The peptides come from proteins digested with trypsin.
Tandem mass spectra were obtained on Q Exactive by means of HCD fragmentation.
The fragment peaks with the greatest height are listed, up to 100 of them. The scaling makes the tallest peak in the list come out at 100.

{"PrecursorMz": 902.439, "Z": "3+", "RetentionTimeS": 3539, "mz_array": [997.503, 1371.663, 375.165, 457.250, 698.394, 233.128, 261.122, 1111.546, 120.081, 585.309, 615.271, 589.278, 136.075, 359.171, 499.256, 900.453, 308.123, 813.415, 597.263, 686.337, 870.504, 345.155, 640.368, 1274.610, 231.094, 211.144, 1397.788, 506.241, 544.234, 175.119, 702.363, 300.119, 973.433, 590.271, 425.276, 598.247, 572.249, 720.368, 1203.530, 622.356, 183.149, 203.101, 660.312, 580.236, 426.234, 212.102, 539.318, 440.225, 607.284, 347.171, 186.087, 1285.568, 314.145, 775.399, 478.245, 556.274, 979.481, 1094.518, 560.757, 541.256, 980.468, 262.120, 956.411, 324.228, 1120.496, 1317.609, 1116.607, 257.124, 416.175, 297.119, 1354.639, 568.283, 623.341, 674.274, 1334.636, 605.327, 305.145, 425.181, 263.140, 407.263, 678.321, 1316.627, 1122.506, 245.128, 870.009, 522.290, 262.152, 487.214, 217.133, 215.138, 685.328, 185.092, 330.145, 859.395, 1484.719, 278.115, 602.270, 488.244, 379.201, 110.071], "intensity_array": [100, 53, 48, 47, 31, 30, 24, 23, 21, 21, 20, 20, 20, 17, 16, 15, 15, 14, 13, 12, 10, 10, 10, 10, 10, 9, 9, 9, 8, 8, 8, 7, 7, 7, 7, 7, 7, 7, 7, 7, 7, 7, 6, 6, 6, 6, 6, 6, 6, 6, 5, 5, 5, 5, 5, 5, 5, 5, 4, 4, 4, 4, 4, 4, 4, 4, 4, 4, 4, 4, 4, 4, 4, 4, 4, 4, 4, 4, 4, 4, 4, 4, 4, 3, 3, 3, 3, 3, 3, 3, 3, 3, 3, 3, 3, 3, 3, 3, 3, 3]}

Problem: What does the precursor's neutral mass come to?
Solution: 2704.295 Da, calculated as (m/z − 1.00728) × 3.

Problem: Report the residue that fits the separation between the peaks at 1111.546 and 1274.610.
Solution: The spacing comes out at 163.064. That corresponds to tyrosine (Y), residue mass 163.063.

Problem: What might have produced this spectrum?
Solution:
1) TEGQQAPFNFTLPYNPSDIQPNAR, near certain

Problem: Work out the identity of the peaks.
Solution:
immonium F: 120.081
immonium Y: 136.075
y1: 175.119
int LP-CO: 183.149
int PS: 185.092
int GQ: 186.087
a2: 203.101
int LP: 211.144
int NP: 212.102
int TL: 215.138
int PF-CO: 217.133
b2: 231.094
int PY-CO: 233.128
int PF: 245.128
int QQ: 257.124
int PY: 261.122
int FN: 262.120
int YN: 278.115
int PSD: 300.119
int GQQ: 314.145
int PFN: 359.171
int PYN: 375.165
b4: 416.175
y4-NH3: 440.225
y4: 457.250
y9^2: 499.256
int PFNF: 506.241
int PSDIQ: 541.256
b5: 544.234
y10^2: 556.274
y5-NH3: 568.283
y5: 585.309
b6-H2O: 597.263
b6-NH3: 598.247
int PFNFT: 607.284
b6: 615.271
int PYNPSD: 674.274
y12^2: 686.337
y6: 698.394
int PFNFTL: 720.368
y7: 813.415
b8: 859.395
y8: 900.453
b9-NH3: 956.411
b9: 973.433
y9-NH3: 980.468
y9: 997.503
y10-NH3: 1094.518
y10: 1111.546
b10: 1120.496
b11-H2O: 1203.530
y11: 1274.610
b12-H2O: 1316.627
b12-NH3: 1317.609
b12: 1334.636
y12-NH3: 1354.639
y12: 1371.663

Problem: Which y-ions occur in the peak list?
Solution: y1, y4, y5, y6, y7, y8, y9, y10, y11 and y12.

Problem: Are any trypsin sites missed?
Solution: Count: 0.